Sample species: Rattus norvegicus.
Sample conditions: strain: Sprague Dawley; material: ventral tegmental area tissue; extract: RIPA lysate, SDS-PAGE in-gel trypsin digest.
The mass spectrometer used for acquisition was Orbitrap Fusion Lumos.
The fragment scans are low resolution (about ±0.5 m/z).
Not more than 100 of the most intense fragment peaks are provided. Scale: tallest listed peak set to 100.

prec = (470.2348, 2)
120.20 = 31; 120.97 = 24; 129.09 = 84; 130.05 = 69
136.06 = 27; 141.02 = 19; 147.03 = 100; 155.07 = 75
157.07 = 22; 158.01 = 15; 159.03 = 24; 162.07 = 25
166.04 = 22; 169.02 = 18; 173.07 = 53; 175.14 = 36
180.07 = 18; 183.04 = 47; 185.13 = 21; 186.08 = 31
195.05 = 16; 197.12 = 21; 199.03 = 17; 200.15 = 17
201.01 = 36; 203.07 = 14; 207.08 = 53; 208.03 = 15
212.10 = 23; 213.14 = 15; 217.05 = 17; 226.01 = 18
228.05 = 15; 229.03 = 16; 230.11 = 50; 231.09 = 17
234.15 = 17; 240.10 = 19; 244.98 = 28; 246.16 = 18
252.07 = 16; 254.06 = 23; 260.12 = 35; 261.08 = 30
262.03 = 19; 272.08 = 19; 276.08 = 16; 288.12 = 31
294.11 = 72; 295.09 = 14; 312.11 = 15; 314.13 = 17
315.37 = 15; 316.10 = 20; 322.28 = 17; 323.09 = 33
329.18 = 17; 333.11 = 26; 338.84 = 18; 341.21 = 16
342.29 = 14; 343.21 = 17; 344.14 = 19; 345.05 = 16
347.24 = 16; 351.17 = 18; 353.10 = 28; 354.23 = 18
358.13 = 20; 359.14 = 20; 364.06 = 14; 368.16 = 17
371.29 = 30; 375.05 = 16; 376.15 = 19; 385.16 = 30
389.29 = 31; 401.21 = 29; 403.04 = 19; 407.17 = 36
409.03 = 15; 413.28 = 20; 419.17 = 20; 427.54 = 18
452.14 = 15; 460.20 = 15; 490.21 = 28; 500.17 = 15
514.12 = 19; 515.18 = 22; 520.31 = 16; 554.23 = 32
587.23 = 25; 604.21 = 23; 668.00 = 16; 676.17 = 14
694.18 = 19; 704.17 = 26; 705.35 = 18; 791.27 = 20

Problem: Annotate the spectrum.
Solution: 147.03 -> y1, 294.11 -> y2, 407.17 -> y3, 554.23 -> y4, 201.01 -> b2, 272.08 -> b3, 129.09 -> y1-H2O, 276.08 -> y2-H2O, 183.04 -> b2-H2O, 254.06 -> b3-H2O, 515.18 -> b5-H2O, 173.07 -> a2, 120.20 -> imm(F)

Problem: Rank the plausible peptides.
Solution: EAANFIM(ox)K (99%)

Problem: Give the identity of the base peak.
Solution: That's y1 at m/z 147.03, in other words the last residue (K), charge 1+.